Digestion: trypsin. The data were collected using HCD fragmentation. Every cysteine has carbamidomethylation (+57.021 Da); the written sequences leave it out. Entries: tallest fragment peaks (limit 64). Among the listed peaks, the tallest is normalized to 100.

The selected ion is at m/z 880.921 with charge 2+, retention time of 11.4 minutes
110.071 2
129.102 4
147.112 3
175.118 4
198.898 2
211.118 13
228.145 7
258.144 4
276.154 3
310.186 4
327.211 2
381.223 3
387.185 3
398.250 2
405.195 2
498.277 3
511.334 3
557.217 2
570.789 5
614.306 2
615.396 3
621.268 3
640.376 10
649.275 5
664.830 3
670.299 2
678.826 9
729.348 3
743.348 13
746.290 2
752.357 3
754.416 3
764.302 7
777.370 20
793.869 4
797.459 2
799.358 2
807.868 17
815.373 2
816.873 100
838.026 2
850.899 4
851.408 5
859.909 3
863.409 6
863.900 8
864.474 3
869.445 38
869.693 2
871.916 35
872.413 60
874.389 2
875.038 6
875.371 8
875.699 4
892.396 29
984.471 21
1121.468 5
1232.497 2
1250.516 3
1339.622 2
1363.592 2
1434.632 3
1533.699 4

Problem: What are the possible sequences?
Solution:
1) ARVALENDDRSEEEK (confidence 99%)

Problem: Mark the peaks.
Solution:
147.11	y1 +K
276.15	y2 +E
405.20	y3 +E
621.27	y5 +SE
777.37	y6 +R
892.40	y7 +D
1121.47	y9 +ND
1250.52	y10 +E
1363.59	y11 +L
1434.63	y12 +A
1533.70	y13 +V
228.15	b2 +AR
327.21	b3 +V
398.25	b4 +A
511.33	b5 +L
640.38	b6 +E
754.42	b7 +N
869.45	b8 +D
984.47	b9 +D
570.79	b10++ +R
614.31	b11++ +S
678.83	b12++ +E
743.35	b13++ +E
807.87	b14++ +E
129.10	y1-H2O
258.14	y2-H2O
387.19	y3-H2O
874.39	y7-H2O
875.37	y7-NH3
1232.50	y10-H2O
211.12	b2-NH3
310.19	b3-NH3
381.22	b4-NH3
1339.62	b12-NH3
799.36	b14-NH3++
871.92	parent-H2O++
872.41	parent-NH3++

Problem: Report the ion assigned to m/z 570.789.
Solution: m/z 570.789 is identified as b10++, representing the first 10 residues (ARVALENDDR), charge 2+.

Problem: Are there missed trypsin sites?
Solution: Total missed: 2 (after R2 and R10).

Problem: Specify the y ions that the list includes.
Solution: y1, y2, y3, y5, y6, y7, y9, y10, y11, y12 and y13.